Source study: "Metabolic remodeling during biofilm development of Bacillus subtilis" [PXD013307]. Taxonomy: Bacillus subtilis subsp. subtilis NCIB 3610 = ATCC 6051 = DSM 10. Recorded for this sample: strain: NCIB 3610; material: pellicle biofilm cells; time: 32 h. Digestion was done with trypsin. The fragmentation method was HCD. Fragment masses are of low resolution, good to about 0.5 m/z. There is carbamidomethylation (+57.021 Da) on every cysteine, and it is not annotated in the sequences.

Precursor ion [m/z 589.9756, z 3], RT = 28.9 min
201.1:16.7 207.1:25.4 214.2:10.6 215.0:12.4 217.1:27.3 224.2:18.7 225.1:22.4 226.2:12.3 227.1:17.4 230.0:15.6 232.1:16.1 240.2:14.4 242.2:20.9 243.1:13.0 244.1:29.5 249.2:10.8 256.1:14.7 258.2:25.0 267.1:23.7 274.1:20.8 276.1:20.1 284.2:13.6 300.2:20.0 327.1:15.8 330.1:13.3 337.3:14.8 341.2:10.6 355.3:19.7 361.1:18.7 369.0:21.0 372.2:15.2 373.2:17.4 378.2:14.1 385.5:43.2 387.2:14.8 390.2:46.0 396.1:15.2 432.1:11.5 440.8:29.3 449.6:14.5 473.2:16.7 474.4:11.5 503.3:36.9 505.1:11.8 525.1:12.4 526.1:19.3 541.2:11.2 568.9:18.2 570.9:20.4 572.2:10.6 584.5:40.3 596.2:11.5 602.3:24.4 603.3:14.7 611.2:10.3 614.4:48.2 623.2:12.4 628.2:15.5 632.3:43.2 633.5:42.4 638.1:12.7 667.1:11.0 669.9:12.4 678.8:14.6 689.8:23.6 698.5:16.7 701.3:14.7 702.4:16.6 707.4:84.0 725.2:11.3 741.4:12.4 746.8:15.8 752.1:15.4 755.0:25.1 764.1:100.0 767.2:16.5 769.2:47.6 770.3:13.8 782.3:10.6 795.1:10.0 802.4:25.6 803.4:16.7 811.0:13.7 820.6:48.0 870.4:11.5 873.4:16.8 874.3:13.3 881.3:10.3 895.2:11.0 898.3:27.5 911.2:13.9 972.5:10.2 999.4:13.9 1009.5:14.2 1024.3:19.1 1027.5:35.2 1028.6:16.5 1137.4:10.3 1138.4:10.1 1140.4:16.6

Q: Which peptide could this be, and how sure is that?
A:
1. KLLGESLEEHEINEK, 0.99

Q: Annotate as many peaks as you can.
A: 214.2 is a2; 225.1 is b2-NH3; 242.2 is b2; 258.2 is y2-H2O; 276.1 is y2; 337.3 is b3-H2O; 355.3 is b3; 385.5 is y6++; 390.2 is y3; 503.3 is y4; 568.9 is b10++; 570.9 is y9++; 614.4 is y10++; 632.3 is y5; 678.8 is y11++; 689.8 is b12++; 707.4 is y12++; 741.4 is b7; 746.8 is b13++; 764.1 is y13++; 769.2 is y6; 770.3 is y6 13C; 820.6 is y14++; 898.3 is y7; 999.4 is b9; 1027.5 is y8; 1028.6 is y8 13C